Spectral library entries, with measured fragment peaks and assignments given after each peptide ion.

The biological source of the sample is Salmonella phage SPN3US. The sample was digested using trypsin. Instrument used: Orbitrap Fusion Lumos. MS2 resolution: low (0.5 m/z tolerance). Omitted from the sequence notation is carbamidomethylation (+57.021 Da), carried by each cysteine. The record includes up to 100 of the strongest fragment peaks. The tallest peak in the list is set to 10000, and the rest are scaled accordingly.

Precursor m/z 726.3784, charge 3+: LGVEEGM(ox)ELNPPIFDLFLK
120.1(881) = immonium F;
129.1(1298) = y1-H2O;
130.0(545);
147.1(1571) = y1;
167.1(531);
171.2(756) = b2;
183.1(997);
185.2(538);
197.2(340);
205.1(425);
211.3(557);
225.2(822);
226.1(530);
228.1(510);
229.2(482);
260.1(460) = y2;
270.2(1125) = b3;
277.2(383);
286.1(379);
308.2(850);
311.2(328);
316.1(569);
334.0(1338);
335.1(476);
353.2(370);
354.1(388);
366.9(332);
371.2(500);
376.2(775);
381.1(446);
399.1(743) = b4;
407.4(617);
427.1(368);
429.3(425);
437.2(337);
445.2(1420);
447.4(626);
455.3(454);
456.5(496);
473.2(464);
474.2(412);
486.3(362);
497.0(2477) = y8++;
500.3(412);
501.2(380);
510.2(340) = b5-H2O;
512.3(646);
520.3(754) = y4;
528.1(846) = b5;
544.2(410);
545.5(10000) = y9++;
546.2(565);
556.2(352);
558.1(612);
563.4(439);
570.1(1158);
574.1(619);
585.4(1283) = b6;
586.3(570) = b6 M+1;
592.5(409);
635.5(407) = y5;
636.4(357);
665.1(452);
668.2(481);
683.3(916);
684.3(468);
706.2(436);
732.3(1100) = b7;
733.2(1037);
734.2(366);
748.3(360);
765.3(587);
782.4(1709) = y6;
783.4(775) = y6 M+1;
797.4(422);
802.6(576);
803.5(425);
819.3(419);
830.4(936);
831.4(354);
843.2(439);
861.2(1937) = b8;
862.2(375) = b8 M+1;
864.1(600);
895.5(822) = y7;
896.3(450);
943.4(489);
956.1(378);
974.3(468) = b9;
992.5(3423) = y8;
993.5(2413) = y8 M+1;
994.5(424);
1024.4(540);
1071.6(590);
1088.4(765) = b10;
1089.5(4319) = y9;
1090.6(2620) = y9 M+1;
1091.6(518);
1203.6(963) = y10;
1204.5(840) = y10 M+1
P(correct): 0.99

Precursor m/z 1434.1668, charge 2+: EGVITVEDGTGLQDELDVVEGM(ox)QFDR
159.2(2214);
175.1(7520) = y1;
187.1(4954) = b2;
197.1(1614);
215.1(2115);
227.2(1611);
229.1(1790);
240.1(1692);
258.0(5654) = a3;
268.1(2091) = b3-H2O;
286.1(10000) = b3;
287.2(2693);
290.1(1879) = y2;
296.2(1965);
298.1(1703);
303.1(1798);
314.1(4485);
315.1(1952);
327.3(1786);
331.0(2776);
344.1(1857);
345.2(2013);
353.1(2600);
354.2(1746);
357.2(2357);
359.1(1702);
369.2(3337);
371.3(2106);
384.3(2340);
385.2(3052);
386.3(3669);
387.2(3218);
399.1(1864) = b4;
402.2(2473);
425.2(2391);
437.2(2246) = y3;
438.2(2275);
440.3(2375);
441.2(1708);
454.2(1735);
455.2(3823);
456.0(2869);
464.3(5571);
465.3(1708);
466.3(3438);
468.3(7563);
469.3(1978);
473.2(2460);
482.3(7915) = b5-H2O;
483.2(2517) = b5-H2O M+1;
484.2(2007);
486.2(2260);
498.2(1676);
500.3(3894) = b5;
512.2(1953);
513.1(2123);
516.2(1644);
531.4(2539);
553.3(1786);
558.2(3328);
563.2(2563);
565.2(4771) = y4;
572.2(1753);
581.3(5708) = b6-H2O;
582.2(2854) = b6-H2O M+1;
595.4(2693);
598.3(1627);
599.5(1885);
614.1(1898);
615.2(2050);
631.3(2032);
641.3(2477);
648.2(1595);
659.1(3948);
705.3(3118);
706.4(2356);
724.3(3367);
725.3(2256);
769.2(7378) = y6;
770.2(4927);
823.3(3794);
834.2(4504);
835.5(2228);
839.2(1647);
857.3(1666);
898.3(7271) = y7;
899.3(2903) = y7 M+1;
922.3(2169);
933.3(2739);
934.4(1631);
997.3(5273) = y8;
998.3(3440) = y8 M+1;
1006.2(3101);
1022.3(1648);
1032.5(1818);
1037.5(2169);
1096.4(3706) = y9;
1148.4(1613);
1352.5(2754);
1353.6(2450)
P(correct): 0.90

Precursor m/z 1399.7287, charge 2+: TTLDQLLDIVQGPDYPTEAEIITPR
175.1(2754) = y1 or a2;
201.1(1041);
229.1(2383);
244.1(2245);
272.1(7832) = y2;
273.2(1208);
298.2(2032) = b3-H2O;
328.3(1191);
329.3(2194);
342.1(1399);
356.1(1110) = y3-NH3;
357.2(3533);
373.1(10000) = y3;
374.0(1808) = y3 M+1;
399.3(1261);
413.3(1163);
425.3(1210);
427.2(1525);
431.2(1840) = b4;
442.2(1758);
447.6(1186);
452.3(1043);
458.2(1858);
470.3(3667);
471.2(1166);
472.1(1066);
485.5(1043);
486.3(3127) = y4;
498.2(1086);
508.3(1235);
510.1(1230);
523.2(2607);
524.1(1417);
526.3(2384);
529.2(1639);
538.1(1370);
541.2(2749) = b5-H2O;
542.2(2172);
551.2(1411);
553.3(1214);
554.2(1392);
556.2(1097);
559.2(2007) = b5;
571.3(1350);
583.3(2554);
585.2(1085);
599.3(3167) = y5;
612.2(1052);
619.3(1500);
626.2(1274);
627.3(2878);
631.3(1100);
636.3(1866);
637.4(2037);
654.3(4653) = b6-H2O;
655.3(2583);
664.3(1461);
672.4(4473) = b6;
673.4(1821) = b6 M+1;
684.4(1193);
698.3(2771);
699.3(1189);
712.1(1505);
728.4(1359) = y6;
729.5(1410);
736.5(1053);
740.3(1429);
749.5(1331);
757.3(1038) = a7;
767.4(3821) = b7-H2O;
768.5(1301) = b7-H2O M+1;
779.2(1155);
783.3(1055);
785.3(2688) = b7;
786.4(1288) = b7 M+1;
799.5(5000) = y7;
812.7(1324);
864.4(1086);
870.1(1080);
882.4(2465) = b8-H2O;
883.4(3027) = b8-NH3;
900.3(3159) = b8;
901.4(3486);
928.7(2028);
978.7(1095);
981.5(1059);
995.5(2072) = b9-H2O;
996.6(1749);
1000.4(1177);
1013.5(3708) = b9;
1014.3(1136) = b9 M+1;
1126.6(5771) = y10;
1127.5(4216) = y10 M+1;
1289.6(2347) = y11;
1290.6(1819) = y11 M+1;
1501.5(1097);
1502.7(1360);
1558.7(1166) = y14;
1559.6(3071);
1669.6(1482)
P(correct): 0.99